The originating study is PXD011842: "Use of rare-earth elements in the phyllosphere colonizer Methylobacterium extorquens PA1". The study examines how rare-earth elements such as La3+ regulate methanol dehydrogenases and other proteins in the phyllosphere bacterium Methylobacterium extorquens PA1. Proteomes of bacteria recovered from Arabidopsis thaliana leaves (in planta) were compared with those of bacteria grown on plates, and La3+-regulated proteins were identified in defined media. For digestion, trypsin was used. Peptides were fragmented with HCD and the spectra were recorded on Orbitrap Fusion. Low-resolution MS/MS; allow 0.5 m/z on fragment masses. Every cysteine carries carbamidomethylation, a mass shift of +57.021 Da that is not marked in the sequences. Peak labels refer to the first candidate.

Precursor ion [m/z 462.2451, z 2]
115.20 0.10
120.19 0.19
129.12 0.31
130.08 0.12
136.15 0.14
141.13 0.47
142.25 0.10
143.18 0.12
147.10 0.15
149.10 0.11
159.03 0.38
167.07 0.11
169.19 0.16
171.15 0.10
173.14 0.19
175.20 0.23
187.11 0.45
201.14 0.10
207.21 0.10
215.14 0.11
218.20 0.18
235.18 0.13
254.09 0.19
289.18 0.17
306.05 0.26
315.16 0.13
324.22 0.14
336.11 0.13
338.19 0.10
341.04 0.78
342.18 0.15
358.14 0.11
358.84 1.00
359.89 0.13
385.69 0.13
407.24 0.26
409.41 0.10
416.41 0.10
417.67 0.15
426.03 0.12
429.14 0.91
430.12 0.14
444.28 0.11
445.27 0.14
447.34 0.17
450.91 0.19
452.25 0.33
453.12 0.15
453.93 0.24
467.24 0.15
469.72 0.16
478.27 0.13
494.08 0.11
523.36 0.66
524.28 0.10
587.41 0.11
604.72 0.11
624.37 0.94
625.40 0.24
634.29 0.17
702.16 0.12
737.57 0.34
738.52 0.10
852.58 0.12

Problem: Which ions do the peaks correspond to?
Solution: {"147.10": "y1", "218.20": "y2", "289.18": "y3", "452.25": "y4", "523.36": "y5", "624.37": "y6", "737.57": "y7", "852.58": "y8", "187.11": "b2", "129.12": "y1-H2O", "201.14": "y2-NH3", "169.19": "b2-H2O", "159.03": "a2", "136.15": "Imm-Y", "524.28": "y5 isotope", "625.40": "y6 isotope", "738.52": "y7 isotope"}

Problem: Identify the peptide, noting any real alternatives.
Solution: ADLTAYAAK
ID confidence: 99%
Could also be: none in contention